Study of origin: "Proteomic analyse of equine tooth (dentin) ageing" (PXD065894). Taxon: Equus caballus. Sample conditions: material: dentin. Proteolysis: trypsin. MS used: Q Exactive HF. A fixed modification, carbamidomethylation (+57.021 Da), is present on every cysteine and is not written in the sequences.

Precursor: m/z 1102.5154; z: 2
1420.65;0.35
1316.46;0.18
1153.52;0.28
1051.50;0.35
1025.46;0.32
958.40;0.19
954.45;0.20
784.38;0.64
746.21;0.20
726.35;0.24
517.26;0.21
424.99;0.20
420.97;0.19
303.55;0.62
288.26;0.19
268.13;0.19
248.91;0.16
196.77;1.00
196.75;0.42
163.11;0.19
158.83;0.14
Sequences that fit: {"GETGPAGRP(ox)GEAGPP(ox)GPP(ox)GP(ox)AGEK": 0.35}
Peaks accounted for: int(GPP(ox)) 268.13 | y5 517.26 | b8 726.35 | y8 784.38 | y10 954.45 | b11 1025.46 | y11 1051.50 | b13 1153.52 | b16 1420.65